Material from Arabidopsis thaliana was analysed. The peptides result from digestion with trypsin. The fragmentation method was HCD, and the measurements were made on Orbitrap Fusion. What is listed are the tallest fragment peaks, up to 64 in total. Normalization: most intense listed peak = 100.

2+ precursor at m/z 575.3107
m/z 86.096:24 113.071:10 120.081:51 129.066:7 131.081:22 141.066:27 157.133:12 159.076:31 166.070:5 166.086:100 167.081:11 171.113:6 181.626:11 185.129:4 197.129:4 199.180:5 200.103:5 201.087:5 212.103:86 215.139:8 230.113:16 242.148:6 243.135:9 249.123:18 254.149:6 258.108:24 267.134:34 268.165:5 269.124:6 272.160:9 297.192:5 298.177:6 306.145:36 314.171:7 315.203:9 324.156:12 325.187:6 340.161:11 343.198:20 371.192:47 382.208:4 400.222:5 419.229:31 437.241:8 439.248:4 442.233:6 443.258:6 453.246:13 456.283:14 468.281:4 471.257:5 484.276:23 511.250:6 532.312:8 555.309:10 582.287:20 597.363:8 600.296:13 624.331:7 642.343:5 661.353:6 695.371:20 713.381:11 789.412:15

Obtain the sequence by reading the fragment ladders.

Precursor record: m/z 575.3107 | charge 2+ | neutral mass 1148.607 Da.

y series, read from the C-terminus, beginning at water plus a proton (19.018):
y1 166.086: +147.068 = F
y2 267.134: +101.048 = T
y3 324.156: +57.022 = G
y4 437.241: +113.085 = L/I
Mass difference, last y ion to MH+: 712.37 = a gap of unknown composition

Starting from a proton (1.007), the b series reads from the N-terminus:
b2 159.076: +158.069 = a gap (could be A + S, or G + T, in either order)
b3 230.113: +71.037 = A
b4 343.198: +113.085 = L/I
b5 400.222: +57.024 = G
b6 471.257: +71.035 = A
b7 600.296: +129.039 = E
b8 713.381: +113.085 = L/I

What the steps support is [gap 158.069]ALGAELLGTF; they leave the rest open. I and L are not distinguished.

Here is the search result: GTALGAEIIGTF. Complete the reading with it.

158.069: GT, 158.069 by calculation
Peptide mass: 1148.608 Da (calculated).

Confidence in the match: 99%
Assigned peaks:
m/z 166.086: y1
m/z 212.103: b3-H2O
m/z 120.081: imm(F)
m/z 371.192: internal LGAE
m/z 306.145: y3-H2O
m/z 267.134: y2
m/z 159.076: b2
m/z 419.229: y4-H2O
m/z 141.066: b2-H2O
m/z 258.108: internal GAE
m/z 86.096: imm(L/I)
m/z 131.081: a2
m/z 582.287: b7-H2O
m/z 695.371: b8-H2O
m/z 343.198: b4
m/z 249.123: y2-H2O
m/z 230.113: b3
m/z 789.412: y8-H2O
m/z 453.246: b6-H2O
m/z 600.296: b7
m/z 157.133: internal AL-CO
m/z 324.156: y3
m/z 713.381: b8
m/z 272.160: internal IGT
m/z 315.203: a4
m/z 243.135: internal EI
m/z 215.139: internal EI-CO
m/z 437.241: y4
m/z 532.312: y5-H2O
m/z 314.171: internal AEI
m/z 129.066: internal GA
m/z 254.149: internal IGT-H2O
m/z 325.187: b4-H2O
m/z 661.353: y6-H2O
m/z 171.113: internal LG
m/z 242.148: internal ALG
m/z 443.258: a6
m/z 471.257: b6
m/z 201.087: internal AE
m/z 400.222: b5
m/z 185.129: internal AL
m/z 382.208: b5-H2O